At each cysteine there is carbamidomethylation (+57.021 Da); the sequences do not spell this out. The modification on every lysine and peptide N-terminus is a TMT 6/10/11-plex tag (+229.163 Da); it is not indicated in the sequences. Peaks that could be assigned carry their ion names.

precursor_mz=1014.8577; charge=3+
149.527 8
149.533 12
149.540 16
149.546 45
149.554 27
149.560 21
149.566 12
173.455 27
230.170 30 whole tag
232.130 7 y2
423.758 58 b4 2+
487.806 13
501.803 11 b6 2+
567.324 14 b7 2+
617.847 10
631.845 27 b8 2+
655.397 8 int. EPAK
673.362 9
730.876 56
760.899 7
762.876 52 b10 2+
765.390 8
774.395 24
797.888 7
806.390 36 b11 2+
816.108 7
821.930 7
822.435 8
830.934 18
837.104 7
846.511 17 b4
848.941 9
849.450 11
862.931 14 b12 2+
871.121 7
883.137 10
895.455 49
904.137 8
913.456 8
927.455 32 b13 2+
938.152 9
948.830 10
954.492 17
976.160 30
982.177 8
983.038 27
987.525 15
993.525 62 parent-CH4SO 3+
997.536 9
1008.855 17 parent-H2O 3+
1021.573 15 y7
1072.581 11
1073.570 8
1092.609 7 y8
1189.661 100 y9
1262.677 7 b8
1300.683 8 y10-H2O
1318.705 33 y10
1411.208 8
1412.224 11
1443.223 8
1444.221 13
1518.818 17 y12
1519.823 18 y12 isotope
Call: SGKDGVMEM[+15.9949]N[+0.9840]SIEPAKETTTNV
Conf.: secure
Modified residues: oxidation on M9 and deamidation on N10
Cleavages seen: 11 of 21
Source protein: Solute carrier family 2, facilitated glucose transporter member 3 (SLC2A3, P11169)
Residues: 475-496
Taxon: Homo sapiens
Residues whose order the peaks leave open: S1-D4, G5-V6, M9-N10, K16-T20, N21-V22

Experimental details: Sample species: Homo sapiens. The digestion used trypsin. Acquisition: HCD on Orbitrap Fusion.